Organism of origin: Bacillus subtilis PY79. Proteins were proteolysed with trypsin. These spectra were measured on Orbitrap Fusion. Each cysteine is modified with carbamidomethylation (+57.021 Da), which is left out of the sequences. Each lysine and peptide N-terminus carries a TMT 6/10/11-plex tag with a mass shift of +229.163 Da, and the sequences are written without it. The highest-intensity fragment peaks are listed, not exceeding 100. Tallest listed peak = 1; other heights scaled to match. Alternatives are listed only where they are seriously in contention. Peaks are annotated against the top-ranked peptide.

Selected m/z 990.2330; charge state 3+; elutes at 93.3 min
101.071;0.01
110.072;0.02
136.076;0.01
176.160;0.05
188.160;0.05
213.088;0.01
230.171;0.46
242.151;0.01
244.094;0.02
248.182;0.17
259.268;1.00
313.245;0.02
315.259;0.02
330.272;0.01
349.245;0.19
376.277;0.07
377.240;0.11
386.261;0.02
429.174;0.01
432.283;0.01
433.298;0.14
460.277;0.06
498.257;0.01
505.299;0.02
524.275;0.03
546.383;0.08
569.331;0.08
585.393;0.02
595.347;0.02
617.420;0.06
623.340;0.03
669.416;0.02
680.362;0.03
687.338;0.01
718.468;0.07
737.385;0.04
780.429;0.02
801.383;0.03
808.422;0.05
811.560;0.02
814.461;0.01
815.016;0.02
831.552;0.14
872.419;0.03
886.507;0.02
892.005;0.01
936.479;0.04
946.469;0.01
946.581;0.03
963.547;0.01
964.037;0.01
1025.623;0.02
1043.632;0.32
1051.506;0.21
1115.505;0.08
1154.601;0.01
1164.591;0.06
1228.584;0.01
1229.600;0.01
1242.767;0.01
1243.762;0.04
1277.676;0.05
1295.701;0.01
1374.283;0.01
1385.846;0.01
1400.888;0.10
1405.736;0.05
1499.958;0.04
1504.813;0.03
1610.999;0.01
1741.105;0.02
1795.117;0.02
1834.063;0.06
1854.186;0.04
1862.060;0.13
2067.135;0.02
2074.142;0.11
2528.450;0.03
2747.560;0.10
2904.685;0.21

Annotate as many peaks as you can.
376.277 = y1 +K, 433.298 = y2 +G, 546.383 = y3 +L, 617.420 = y4 +A, 718.468 = y5 +T, 831.552 = y6 +L, 946.581 = y7 +D, 1043.632 = y8 +P, 1400.888 = y9 +K, 1499.958 = y10 +V, 1741.105 = y12 +LQ, 1854.186 = y13 +L, 377.240 = b1 +F, 524.275 = b2 +M[Oxidation], 687.338 = b3 +Y, 801.383 = b5 +GG, 872.419 = b6 +A, 1115.505 = b8 +QD, 1228.584 = b9 +L, 1025.623 = y8-H2O, 1610.999 = y11-NH3, 2528.450 = y20-CH4SO, 460.277 = b2-CH4SO, 623.340 = b3-CH4SO, 680.362 = b4-CH4SO, 737.385 = b5-CH4SO, 808.422 = b6-CH4SO, 936.479 = b7-CH4SO, 1051.506 = b8-CH4SO, 1164.591 = b9-CH4SO, 1277.676 = b10-CH4SO, 1405.736 = b11-CH4SO, 1504.813 = b12-CH4SO, 1862.060 = b13-CH4SO, 2074.142 = b15-CH4SO, 349.245 = a1, 242.151 = int. ALG, 498.257 = int. PDLTA, 585.393 = int. QVK, 669.416 = int. VKPD, 101.071 = Q immonium, 136.076 = Y immonium, 230.171 = tag ion

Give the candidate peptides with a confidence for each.
FM[Oxidation]YGGAQDLLQVKPDLTALGK 99%

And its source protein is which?
Glutamate-1-semialdehyde 2,1-aminomutase 2 (gsaB, P71084), residues 247 to 267.

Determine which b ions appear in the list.
b1, b2, b3, b5, b6, b8 and b9.

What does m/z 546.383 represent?
Ion y3 is the peak at m/z 546.383: the last 3 residues (LGK), charge 1+.